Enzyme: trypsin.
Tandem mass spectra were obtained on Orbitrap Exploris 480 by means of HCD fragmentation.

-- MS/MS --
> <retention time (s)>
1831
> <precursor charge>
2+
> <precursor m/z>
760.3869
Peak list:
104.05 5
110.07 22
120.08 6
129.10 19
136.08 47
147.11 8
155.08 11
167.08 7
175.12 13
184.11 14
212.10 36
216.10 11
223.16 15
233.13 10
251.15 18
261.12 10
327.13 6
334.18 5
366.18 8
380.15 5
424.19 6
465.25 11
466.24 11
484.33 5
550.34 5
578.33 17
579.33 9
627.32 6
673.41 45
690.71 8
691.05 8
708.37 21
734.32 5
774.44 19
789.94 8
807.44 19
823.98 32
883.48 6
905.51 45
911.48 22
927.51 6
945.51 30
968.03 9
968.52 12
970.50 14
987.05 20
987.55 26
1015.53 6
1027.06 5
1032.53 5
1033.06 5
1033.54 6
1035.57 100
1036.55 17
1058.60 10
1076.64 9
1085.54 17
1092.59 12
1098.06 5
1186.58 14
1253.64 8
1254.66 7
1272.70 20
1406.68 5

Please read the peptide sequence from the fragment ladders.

Neutral mass 1518.759 Da (precursor m/z 760.3869, 2+).

y ladder from the C-terminus, baseline water + proton = 19.018:
y1 175.12: +156.10 = R
y? 466.24: +291.12 = a gap (could be Q + Y, in either order)
y? 579.33: +113.09 = L/I
y? 708.37: +129.04 = E
y? 807.44: +99.07 = V
y? 970.50: +163.06 = Y
y? 1085.54: +115.04 = D
y? 1186.58: +101.04 = T
y? 1406.68: +220.10 = a gap (could be G + Y, in either order)
Spacing between the final y ion and MH+: 113.09 = L/I

Partial sequence: L<220.10>TDYVEL<291.12>R. Each L may be isoleucine.

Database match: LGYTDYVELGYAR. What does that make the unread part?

- GY: calculated 220.085, observed 220.10
- GYA: calculated 291.122, observed 291.12
Peptide mass: 1518.735 Da (calculated).

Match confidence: 90%
Peaks accounted for:
136.08: Imm-Y
175.12: y_1
334.18: b_3
466.24: y_4
579.33: y_5
708.37: y_6
807.44: y_7
970.50: y_8
1085.54: y_9
1186.58: y_10
1406.68: y_12